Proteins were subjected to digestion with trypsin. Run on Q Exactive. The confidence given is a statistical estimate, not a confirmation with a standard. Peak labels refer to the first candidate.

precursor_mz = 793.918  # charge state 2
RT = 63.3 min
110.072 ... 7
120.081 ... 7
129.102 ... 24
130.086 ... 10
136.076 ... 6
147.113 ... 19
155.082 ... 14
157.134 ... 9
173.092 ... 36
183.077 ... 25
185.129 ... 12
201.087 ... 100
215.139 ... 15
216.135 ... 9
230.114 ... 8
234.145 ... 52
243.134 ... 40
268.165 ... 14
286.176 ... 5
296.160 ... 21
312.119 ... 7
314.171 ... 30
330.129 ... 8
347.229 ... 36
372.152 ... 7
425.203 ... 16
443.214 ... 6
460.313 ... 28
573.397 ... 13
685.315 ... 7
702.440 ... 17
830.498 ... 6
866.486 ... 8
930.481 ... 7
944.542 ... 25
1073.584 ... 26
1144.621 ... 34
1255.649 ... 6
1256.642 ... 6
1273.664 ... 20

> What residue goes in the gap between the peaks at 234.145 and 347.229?
Here the gap is 113.084, a match for leucine or isoleucine (L/I) with its residue mass of 113.084.

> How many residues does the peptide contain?
It has 14 residues.

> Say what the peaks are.
- y1, 147.113
- y2, 234.145
- y3, 347.229
- y4, 460.313
- y5, 573.397
- y6, 702.440
- y7, 830.498
- y8, 944.542
- y9, 1073.584
- y10, 1144.621
- y11, 1273.664
- b2, 201.087
- b3, 314.171
- b4, 443.214
- y1-H2O, 129.102
- y1-NH3, 130.086
- y2-H2O, 216.135
- y11-H2O, 1255.649
- y11-NH3, 1256.642
- b2-H2O, 183.077
- b3-H2O, 296.160
- b4-H2O, 425.203
- a2, 173.092
- a3, 286.176
- internal AL-CO, 157.134
- internal AL, 185.129
- internal LE-CO, 215.139
- internal LE, 243.134
- internal EAE-H2O, 312.119
- internal EAE, 330.129
- internal ENQ, 372.152

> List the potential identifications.
- EALEAENQELLLSK: 0.99

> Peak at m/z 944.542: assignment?
mz=944.542; ion=y8; description=the last 8 residues (NQELLLSK), charge 1+

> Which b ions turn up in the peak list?
b2, b3 and b4.